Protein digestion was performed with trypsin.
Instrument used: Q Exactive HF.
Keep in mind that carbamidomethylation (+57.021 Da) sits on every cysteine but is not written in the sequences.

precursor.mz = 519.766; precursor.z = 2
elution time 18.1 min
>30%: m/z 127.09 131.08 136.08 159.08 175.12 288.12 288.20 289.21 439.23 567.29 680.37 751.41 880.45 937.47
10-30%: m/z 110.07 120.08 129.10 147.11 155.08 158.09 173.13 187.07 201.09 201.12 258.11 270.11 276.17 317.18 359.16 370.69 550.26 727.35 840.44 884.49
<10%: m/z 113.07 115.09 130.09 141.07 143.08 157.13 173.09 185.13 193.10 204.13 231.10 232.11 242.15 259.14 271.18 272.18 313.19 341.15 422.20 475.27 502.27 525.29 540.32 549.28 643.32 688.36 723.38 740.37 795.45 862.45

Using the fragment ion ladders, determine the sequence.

Neutral precursor mass: 1037.517 Da, from m/z 519.766 at charge 2+.

y series read C-terminus first; origin at water plus a proton (19.018):
y1 175.12: +156.10 = R
y2 276.17: +101.05 = T
y3 439.23: +163.06 = Y
y4 567.29: +128.06 = Q
y5 680.37: +113.08 = L/I
y6 751.41: +71.04 = A
y7 880.45: +129.04 = E
y8 937.47: +57.02 = G
From the last y ion to the whole peptide (MH+): 101.05 = T

b series, N-terminal end first, starting from the mass of a proton (1.007):
b2 159.08: +158.07 = possibly A + S, or G + T
b3 288.12: +129.04 = E
b4 359.16: +71.04 = A

With a calculated mass of 1037.514 Da, TGEALQYTR is the matched peptide. The masses do not tell L from I, so that choice is not read from the ladders.

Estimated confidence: confident
Fragment assignments:
a2: 131.08
imm Y: 136.08
b2-H2O: 141.07
AL-CO internal: 157.13
y1-NH3: 158.09
b2: 159.08
EA-CO internal: 173.09
y1: 175.12
AL internal: 185.13
GE internal: 187.07
EA internal: 201.09
LQ internal: 242.15
GEA internal: 258.11
y2-NH3: 259.14
b3-H2O: 270.11
y2: 276.17
b3: 288.12
ALQ internal: 313.19
b4-H2O: 341.15
b4: 359.16
y3-NH3: 422.20
y3: 439.23
y4-H2O: 549.28
y4-NH3: 550.26
y4: 567.29
y5: 680.37
y6: 751.41
y7-H2O: 862.45
y7: 880.45
y8: 937.47